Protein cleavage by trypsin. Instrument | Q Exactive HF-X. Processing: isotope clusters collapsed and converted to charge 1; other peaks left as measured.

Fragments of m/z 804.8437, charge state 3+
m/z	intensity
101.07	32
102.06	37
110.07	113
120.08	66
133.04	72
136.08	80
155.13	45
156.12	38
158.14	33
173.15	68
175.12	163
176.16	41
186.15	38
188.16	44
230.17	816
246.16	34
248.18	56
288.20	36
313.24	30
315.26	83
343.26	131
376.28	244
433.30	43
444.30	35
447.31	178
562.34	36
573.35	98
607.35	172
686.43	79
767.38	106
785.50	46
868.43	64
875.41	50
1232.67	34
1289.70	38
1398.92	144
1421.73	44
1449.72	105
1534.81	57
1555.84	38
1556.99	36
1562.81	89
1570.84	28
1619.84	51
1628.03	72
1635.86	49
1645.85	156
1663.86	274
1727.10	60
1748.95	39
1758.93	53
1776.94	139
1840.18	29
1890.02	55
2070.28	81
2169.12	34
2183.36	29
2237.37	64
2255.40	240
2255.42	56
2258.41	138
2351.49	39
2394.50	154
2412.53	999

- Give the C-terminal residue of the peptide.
  R (arginine).

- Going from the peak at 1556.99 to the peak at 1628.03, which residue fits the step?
  Subtraction gives 71.04, which matches the residue mass of alanine (A) (71.04).

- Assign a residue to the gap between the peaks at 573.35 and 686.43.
  Measured gap 113.08 versus residue mass 113.08: a match to leucine or isoleucine (L/I).

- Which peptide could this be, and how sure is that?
  - [+229.1629]-LTEIVASAPK[+229.1629]GELLK[+229.1629]R [firm]

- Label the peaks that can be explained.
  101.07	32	?
102.06	37	imm E
110.07	113	?
120.08	66	?
133.04	72	?
136.08	80	?
155.13	45	?
156.12	38	?
158.14	33	?
173.15	68	?
175.12	163	y1
176.16	41	?
186.15	38	?
188.16	44	?
230.17	816	intact tag
246.16	34	?
248.18	56	?
288.20	36	?
313.24	30	?
315.26	83	a1
343.26	131	b1
376.28	244	?
433.30	43	?
444.30	35	b2
447.31	178	?
562.34	36	?
573.35	98	b3
607.35	172	?
686.43	79	b4
767.38	106	?
785.50	46	b5
868.43	64	?
875.41	50	?
1232.67	34	?
1289.70	38	?
1398.92	144	y8
1421.73	44	?
1449.72	105	?
1534.81	57	?
1555.84	38	?
1556.99	36	y10
1562.81	89	?
1570.84	28	?
1619.84	51	?
1628.03	72	y11
1635.86	49	?
1645.85	156	?
1663.86	274	?
1727.10	60	y12
1748.95	39	?
1758.93	53	?
1776.94	139	?
1840.18	29	y13
1890.02	55	?
2070.28	81	y15
2169.12	34	?
2183.36	29	?
2237.37	64	?
2255.40	240	?
2255.42	56	?
2258.41	138	?
2351.49	39	?
2394.50	154	?
2412.53	999	precursor

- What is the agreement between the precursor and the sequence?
  m/z (calc) = 804.8434; error = +0.4 ppm.

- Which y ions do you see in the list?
  y1, y8, y10, y11, y12, y13 and y15.

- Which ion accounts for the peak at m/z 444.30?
  It is b2 at m/z 444.30: the first 2 residues (LT), charge 1+.

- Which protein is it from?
  Ribosome quality control complex subunit NEMF (NEMF, O60524), residues 170 to 185.